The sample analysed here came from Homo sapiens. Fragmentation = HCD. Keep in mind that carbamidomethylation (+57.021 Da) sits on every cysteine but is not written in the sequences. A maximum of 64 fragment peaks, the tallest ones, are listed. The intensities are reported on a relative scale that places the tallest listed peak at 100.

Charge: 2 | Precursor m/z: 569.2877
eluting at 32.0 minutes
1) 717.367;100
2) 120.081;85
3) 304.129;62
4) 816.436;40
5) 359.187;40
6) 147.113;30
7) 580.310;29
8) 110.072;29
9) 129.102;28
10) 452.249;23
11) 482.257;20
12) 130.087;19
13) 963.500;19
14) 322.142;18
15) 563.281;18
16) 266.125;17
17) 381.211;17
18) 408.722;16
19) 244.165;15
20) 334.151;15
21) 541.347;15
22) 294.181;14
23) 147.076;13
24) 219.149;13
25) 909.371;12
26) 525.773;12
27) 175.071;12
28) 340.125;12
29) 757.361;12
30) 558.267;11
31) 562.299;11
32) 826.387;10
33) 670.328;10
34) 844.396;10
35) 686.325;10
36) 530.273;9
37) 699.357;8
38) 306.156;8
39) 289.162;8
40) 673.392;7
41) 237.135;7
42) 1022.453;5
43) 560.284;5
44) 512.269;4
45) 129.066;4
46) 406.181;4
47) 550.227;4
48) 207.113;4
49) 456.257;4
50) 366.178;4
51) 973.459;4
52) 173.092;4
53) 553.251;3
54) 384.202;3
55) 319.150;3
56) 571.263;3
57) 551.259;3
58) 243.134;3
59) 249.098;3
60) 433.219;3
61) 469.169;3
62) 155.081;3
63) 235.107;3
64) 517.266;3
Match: SSFVHQASFK (confidence 0.99)
Modifications: none
Precursor mass error: -0.5 ppm
Precursor neutral mass: 1136.561 Da
Residues whose order the peaks leave open: none
Annotated peaks: y1+ +K at 147.113 | y2+ +F at 294.181 | y3+ +S at 381.211 | y4+ +A at 452.249 | y5+ +Q at 580.310 | y6+ +H at 717.367 | y6++ at 359.187 | y7+ +V at 816.436 | y7++ at 408.722 | y8+ +F at 963.500 | y8++ at 482.257 | y9++ +S at 525.773 | b2+ +SS at 175.071 | b3+ +F at 322.142 | b5+ +VH at 558.267 | b6+ +Q at 686.325 | b7+ +A at 757.361 | b8+ +S at 844.396 | y1-H2O+ at 129.102 | y1-NH3+ at 130.087 | y5-H2O+ at 562.299 | y5-NH3+ at 563.281 | y6-H2O+ at 699.357 | b3-H2O+ at 304.129 | b8-H2O+ at 826.387 | b9-H2O+ at 973.459 | a2+ at 147.076 | a5+ at 530.273 | precursor-H2O++ at 560.284 | internal SF-CO at 207.113 | internal SF at 235.107 | internal VH at 237.135 | internal HQ at 266.125 | internal FVH at 384.202 | imm(H) at 110.072 | imm(F) at 120.081